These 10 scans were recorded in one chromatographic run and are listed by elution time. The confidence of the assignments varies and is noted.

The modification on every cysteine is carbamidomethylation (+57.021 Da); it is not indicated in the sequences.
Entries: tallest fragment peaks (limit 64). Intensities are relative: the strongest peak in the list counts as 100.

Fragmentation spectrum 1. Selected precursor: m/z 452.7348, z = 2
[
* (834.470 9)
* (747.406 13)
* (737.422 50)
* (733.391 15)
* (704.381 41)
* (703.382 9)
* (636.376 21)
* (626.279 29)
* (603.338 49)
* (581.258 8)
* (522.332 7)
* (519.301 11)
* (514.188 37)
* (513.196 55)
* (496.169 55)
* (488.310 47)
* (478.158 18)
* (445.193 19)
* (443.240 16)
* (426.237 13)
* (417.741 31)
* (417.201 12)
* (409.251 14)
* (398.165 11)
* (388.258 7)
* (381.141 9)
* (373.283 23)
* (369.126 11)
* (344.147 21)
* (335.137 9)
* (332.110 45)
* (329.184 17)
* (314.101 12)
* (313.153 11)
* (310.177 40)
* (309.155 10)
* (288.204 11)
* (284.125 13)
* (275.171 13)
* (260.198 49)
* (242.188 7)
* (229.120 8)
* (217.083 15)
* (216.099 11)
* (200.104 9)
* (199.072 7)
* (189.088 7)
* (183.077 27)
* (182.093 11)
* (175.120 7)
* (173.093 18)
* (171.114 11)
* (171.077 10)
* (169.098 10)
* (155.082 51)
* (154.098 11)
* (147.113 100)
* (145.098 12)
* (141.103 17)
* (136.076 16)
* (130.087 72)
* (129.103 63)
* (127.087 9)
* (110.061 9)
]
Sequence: QATDDIIK as its M+1 isotope, favoured, 75%; else Q[+0.9840]ATDDIIK, outside chance, 15%
Fragment ions for the leading candidate:
- y1-H2O, 129.103
- y1-NH3, 130.087
- internal-AT-CO, 145.098
- y1, 147.113
- internal-AT-H2O, 155.082
- internal-AT, 173.093
- b2-H2O, 182.093
- b2-NH3, 183.077
- internal-TD-CO, 189.088
- internal-TD-H2O, 199.072
- b2, 200.104
- internal-TD, 217.083
- internal-DI, 229.120
- y2-H2O, 242.188
- y2, 260.198
- b3-NH3, 284.125
- internal-TDD-H2O, 314.101
- internal-TDD, 332.110
- internal-DDI, 344.147
- y3, 373.283
- b4-H2O, 398.165
- parent-H2O 2+, 443.240
- internal-TDDI, 445.193
- y4, 488.310
- b5-H2O, 513.196
- y5, 603.338
- b6-H2O, 626.279
- y6, 704.381

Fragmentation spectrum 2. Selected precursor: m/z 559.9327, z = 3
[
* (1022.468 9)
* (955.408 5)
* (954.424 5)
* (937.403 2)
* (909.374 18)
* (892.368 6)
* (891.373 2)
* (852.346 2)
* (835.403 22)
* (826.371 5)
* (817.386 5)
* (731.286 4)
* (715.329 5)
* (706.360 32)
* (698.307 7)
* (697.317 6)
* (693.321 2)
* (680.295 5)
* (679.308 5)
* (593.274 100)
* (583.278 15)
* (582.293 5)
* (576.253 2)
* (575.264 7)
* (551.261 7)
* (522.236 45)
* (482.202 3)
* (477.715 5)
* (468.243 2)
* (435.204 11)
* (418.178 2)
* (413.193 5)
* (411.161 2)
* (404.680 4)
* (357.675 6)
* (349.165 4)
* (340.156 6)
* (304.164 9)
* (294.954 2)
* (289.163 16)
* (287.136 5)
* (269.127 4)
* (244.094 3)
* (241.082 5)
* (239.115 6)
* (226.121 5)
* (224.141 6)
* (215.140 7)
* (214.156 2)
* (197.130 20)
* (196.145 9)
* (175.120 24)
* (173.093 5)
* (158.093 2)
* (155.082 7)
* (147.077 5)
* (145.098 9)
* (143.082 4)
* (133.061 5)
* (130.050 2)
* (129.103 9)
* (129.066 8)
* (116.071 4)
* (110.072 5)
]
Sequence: QIKDDN[+0.9840]QEIASMER, probable, 95%
Fragment ions:
- y1-NH3, 158.093
- y1, 175.120
- a2, 214.156
- b2-H2O, 224.141
- internal-N[+0.9840]Q, 244.094
- y2-NH3, 287.136
- y2, 304.164
- b6-H2O 2+, 349.165
- b7-H2O 2+, 413.193
- y3-NH3, 418.178
- y3, 435.204
- b4-NH3, 468.243
- b8-H2O 2+, 477.715
- y4, 522.236
- y5-H2O, 575.264
- y5-NH3, 576.253
- b5-H2O, 582.293
- b5-NH3, 583.278
- y5, 593.274
- b12-NH3 2+, 679.308
- b6-H2O, 697.317
- b6-NH3, 698.307
- y6, 706.360
- b6, 715.329
- y7-H2O, 817.386
- y7, 835.403
- b8-H2O, 954.424
- b8-NH3, 955.408

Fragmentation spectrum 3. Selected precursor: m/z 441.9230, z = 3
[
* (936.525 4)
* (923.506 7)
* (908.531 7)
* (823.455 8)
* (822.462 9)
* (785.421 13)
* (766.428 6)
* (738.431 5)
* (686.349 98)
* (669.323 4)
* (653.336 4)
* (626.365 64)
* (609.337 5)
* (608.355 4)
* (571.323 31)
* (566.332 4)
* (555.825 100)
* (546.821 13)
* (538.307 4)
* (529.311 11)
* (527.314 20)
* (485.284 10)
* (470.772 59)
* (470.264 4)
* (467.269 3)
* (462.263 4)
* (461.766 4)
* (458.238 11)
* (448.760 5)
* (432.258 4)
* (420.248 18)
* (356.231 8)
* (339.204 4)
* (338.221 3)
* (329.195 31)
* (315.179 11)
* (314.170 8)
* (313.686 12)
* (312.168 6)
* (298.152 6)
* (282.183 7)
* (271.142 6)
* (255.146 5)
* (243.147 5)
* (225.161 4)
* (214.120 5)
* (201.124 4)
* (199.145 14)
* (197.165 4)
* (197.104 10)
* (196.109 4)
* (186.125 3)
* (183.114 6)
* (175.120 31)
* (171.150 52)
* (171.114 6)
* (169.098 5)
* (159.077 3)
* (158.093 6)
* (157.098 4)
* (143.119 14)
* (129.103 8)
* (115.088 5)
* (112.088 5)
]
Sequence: GGVGLTGRPPSGIR, secure, 99%
Fragment ions:
- imm. R-NH3, 112.088
- internal-GV-CO, 129.103
- internal-GL-CO, 143.119
- internal-GV, 157.098
- y1-NH3, 158.093
- internal-TG, 159.077
- internal-GL, 171.114
- y1, 175.120
- a3, 186.125
- b3-H2O, 196.109
- b3, 214.120
- a4, 243.147
- b4, 271.142
- y6 2+, 313.686
- internal-TGR, 315.179
- y8 2+, 420.248
- y4, 432.258
- y9-H2O 2+, 461.766
- y9-NH3 2+, 462.263
- y9 2+, 470.772
- y10 2+, 527.314
- y5, 529.311
- y11-H2O 2+, 546.821
- y11 2+, 555.825
- y6-H2O, 608.355
- y6-NH3, 609.337
- y6, 626.365
- y8-NH3, 822.462
- y9-NH3, 923.506

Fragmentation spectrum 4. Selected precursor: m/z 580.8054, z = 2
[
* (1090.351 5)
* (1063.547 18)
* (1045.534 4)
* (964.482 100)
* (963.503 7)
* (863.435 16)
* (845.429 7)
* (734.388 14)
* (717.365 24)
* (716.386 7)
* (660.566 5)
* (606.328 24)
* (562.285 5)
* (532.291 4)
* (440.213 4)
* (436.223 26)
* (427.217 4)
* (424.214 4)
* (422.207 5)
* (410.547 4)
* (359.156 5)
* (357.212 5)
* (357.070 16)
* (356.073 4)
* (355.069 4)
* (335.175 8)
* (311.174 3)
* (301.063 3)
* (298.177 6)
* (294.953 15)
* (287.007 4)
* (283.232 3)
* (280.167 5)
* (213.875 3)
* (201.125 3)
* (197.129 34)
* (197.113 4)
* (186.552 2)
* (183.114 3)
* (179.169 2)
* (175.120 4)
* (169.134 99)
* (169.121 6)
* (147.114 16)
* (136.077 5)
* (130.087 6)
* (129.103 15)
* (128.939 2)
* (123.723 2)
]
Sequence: PVTQ[+0.9840]QGLTGMK, secure, 99%
Fragment ions:
- y1-H2O, 129.103
- y1-NH3, 130.087
- y1, 147.114
- a2, 169.134
- internal-VT-H2O, 183.114
- b2, 197.129
- internal-VT, 201.125
- b3-H2O, 280.167
- b3, 298.177
- y3, 335.175
- internal-TQ[+0.9840]Q, 359.156
- b4, 427.217
- y4, 436.223
- y6, 606.328
- y7-H2O, 716.386
- y7-NH3, 717.365
- y7, 734.388
- y8-H2O, 845.429
- y8, 863.435
- y9, 964.482
- y10-H2O, 1045.534
- y10, 1063.547

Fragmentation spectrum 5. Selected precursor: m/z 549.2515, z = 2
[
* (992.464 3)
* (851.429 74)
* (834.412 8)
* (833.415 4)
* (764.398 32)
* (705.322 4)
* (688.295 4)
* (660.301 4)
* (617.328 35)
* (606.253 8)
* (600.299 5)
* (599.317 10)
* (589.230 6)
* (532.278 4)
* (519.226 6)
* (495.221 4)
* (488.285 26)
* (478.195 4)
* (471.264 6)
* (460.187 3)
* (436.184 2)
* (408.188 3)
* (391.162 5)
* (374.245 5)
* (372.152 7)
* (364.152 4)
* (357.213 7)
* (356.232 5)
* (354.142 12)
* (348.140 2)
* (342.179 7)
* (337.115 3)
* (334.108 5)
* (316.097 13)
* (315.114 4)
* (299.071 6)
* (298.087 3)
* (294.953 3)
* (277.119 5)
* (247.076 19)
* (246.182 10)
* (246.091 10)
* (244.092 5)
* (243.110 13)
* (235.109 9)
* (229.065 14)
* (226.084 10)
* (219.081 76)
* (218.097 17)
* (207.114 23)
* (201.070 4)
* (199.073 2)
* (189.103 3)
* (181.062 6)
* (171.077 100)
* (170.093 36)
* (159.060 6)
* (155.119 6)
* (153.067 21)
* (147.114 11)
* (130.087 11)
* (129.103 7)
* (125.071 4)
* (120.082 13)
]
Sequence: N[+0.9840]MSFENQVK, secure, 99%
Fragment ions:
- imm. F, 120.082
- y1-H2O, 129.103
- y1-NH3, 130.087
- y1, 147.114
- internal-SF-CO, 207.114
- a2, 219.081
- internal-EN-H2O, 226.084
- b2-H2O, 229.065
- internal-SF, 235.109
- internal-NQ, 243.110
- internal-EN, 244.092
- y2, 246.182
- b2, 247.076
- internal-FE, 277.119
- b3-H2O, 316.097
- b3, 334.108
- internal-NQV, 342.179
- internal-ENQ-H2O, 354.142
- y3-H2O, 356.232
- y3-NH3, 357.213
- internal-SFE, 364.152
- internal-ENQ, 372.152
- y3, 374.245
- internal-FEN, 391.162
- internal-SFEN, 478.195
- y4, 488.285
- internal-FENQ, 519.226
- y5-H2O, 599.317
- y5-NH3, 600.299
- y5, 617.328
- y6, 764.398
- y7-H2O, 833.415
- y7, 851.429

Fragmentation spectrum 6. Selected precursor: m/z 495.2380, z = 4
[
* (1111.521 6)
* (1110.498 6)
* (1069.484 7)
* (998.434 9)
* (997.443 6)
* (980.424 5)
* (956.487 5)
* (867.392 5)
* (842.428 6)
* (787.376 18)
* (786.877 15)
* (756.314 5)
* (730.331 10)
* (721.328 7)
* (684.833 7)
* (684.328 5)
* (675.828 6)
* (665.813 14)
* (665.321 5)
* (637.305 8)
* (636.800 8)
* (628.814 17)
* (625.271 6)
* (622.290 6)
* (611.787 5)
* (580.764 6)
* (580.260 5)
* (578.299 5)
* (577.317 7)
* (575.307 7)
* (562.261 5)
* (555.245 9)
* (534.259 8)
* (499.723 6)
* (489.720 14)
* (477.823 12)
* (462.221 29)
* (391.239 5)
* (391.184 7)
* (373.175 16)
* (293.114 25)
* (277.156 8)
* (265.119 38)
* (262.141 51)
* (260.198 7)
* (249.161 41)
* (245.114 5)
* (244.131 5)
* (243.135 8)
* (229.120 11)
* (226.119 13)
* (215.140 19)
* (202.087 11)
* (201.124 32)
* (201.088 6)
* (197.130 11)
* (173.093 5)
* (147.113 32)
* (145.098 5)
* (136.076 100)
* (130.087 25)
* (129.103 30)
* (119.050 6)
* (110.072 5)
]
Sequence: LYELESHRDQ[+0.9840]MIAEDK, secure, 99%
Fragment ions:
- imm. H, 110.072
- y1-H2O, 129.103
- y1-NH3, 130.087
- imm. Y, 136.076
- y1, 147.113
- internal-AE-CO, 173.093
- internal-AE, 201.088
- internal-EL-CO, 215.140
- internal-EL, 243.135
- y2-H2O, 244.131
- y2-NH3, 245.114
- a2, 249.161
- y2, 262.141
- internal-YE-CO, 265.119
- b2, 277.156
- internal-YE, 293.114
- y3-H2O, 373.175
- y3, 391.184
- y4, 462.221
- y5, 575.307
- y10 2+, 622.290
- b10 2+, 636.800
- b10 2+ 13C, 637.305
- y11 2+, 665.813
- y12-H2O 2+, 721.328
- y12 2+, 730.331
- y13 2+, 786.877
- y13 2+ 13C, 787.376

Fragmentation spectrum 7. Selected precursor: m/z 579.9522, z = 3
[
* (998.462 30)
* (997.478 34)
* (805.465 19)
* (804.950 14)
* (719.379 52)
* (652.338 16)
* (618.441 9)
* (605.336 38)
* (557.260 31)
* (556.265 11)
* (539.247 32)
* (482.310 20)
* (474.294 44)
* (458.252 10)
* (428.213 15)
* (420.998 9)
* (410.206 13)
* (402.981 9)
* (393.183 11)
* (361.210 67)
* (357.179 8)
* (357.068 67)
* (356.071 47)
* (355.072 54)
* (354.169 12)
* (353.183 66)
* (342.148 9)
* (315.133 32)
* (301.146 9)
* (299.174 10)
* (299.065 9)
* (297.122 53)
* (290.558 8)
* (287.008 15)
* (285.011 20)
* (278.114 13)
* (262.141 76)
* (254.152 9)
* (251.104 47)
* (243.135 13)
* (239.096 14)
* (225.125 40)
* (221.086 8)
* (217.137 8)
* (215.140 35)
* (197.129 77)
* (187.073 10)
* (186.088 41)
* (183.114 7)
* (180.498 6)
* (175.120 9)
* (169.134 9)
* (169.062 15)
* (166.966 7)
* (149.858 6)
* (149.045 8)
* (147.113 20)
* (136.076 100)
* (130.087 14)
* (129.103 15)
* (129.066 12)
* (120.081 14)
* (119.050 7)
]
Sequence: ELQGQ[+0.9840]LADYNMLVDK, secure, 98%
Fragment ions:
- y1-H2O, 129.103
- y1-NH3, 130.087
- imm. Y, 136.076
- y1, 147.113
- internal-QG, 186.088
- internal-GQ[+0.9840], 187.073
- a2, 215.140
- b2-H2O, 225.125
- b2, 243.135
- y2, 262.141
- internal-YN, 278.114
- internal-LQG, 299.174
- internal-QGQ[+0.9840], 315.133
- b3-H2O, 353.183
- b3-NH3, 354.169
- y3, 361.210
- b4-H2O, 410.206
- b4, 428.213
- y4, 474.294
- b5-H2O, 539.247
- b5, 557.260
- y5, 605.336
- b6-H2O, 652.338
- y6, 719.379
- y8, 997.478

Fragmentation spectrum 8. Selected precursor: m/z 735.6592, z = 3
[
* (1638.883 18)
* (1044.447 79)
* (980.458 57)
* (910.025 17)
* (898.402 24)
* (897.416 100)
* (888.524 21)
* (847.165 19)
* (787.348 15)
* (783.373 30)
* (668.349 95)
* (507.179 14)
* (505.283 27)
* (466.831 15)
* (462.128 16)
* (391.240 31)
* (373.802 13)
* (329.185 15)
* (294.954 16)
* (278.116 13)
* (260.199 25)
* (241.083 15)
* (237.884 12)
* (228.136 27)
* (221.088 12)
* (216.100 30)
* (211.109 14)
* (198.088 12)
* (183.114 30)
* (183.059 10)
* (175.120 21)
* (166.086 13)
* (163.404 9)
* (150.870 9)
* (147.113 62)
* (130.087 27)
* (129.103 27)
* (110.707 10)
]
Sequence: LNTNTEMEEVM[+15.9949]NDYNMLK, probable, 95%
Fragment ions:
- y1-H2O, 129.103
- y1-NH3, 130.087
- y1, 147.113
- internal-NT-H2O, 198.088
- b2-NH3, 211.109
- internal-NT, 216.100
- b2, 228.136
- y2, 260.199
- internal-YN, 278.116
- b3, 329.185
- y3, 391.240
- y4, 505.283
- y5, 668.349
- y6, 783.373
- y7, 897.416
- y8-CH4SO, 980.458
- y8, 1044.447

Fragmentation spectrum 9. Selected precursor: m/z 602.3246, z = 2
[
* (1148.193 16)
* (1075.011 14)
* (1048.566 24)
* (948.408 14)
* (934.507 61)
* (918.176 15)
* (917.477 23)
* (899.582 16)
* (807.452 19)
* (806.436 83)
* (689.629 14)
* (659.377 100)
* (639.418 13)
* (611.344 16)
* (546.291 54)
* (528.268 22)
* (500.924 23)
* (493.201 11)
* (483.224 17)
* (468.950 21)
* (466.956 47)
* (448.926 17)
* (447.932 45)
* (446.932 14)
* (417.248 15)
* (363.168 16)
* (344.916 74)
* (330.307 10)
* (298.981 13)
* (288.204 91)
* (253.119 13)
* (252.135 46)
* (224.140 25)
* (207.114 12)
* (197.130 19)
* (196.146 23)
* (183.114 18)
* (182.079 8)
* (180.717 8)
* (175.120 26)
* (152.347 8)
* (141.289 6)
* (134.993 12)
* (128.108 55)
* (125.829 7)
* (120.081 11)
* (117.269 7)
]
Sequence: [+42.0106]-INQFIEEIR, secure, 99%
Fragment ions:
- imm. F, 120.081
- a1, 128.108
- y1, 175.120
- b2-H2O, 252.135
- b2-NH3, 253.119
- y2, 288.204
- y3, 417.248
- y4, 546.291
- y5, 659.377
- y6, 806.436
- y7-NH3, 917.477
- y7, 934.507

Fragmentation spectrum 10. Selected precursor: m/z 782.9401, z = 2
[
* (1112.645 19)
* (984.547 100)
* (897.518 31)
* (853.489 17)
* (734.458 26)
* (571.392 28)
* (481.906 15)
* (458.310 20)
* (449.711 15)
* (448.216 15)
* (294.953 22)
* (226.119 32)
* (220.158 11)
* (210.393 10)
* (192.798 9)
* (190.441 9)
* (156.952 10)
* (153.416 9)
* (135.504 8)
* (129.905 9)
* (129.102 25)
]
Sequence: [-17.0265]-QILDKSYYLGLLR, secure, 99%
Fragment ions:
- y4, 458.310
- y5, 571.392
- y6, 734.458
- y7, 897.518
- y8, 984.547
- y9, 1112.645

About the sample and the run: The sample under study is from Homo sapiens. Digestion: trypsin. The peptide ions were fragmented by HCD.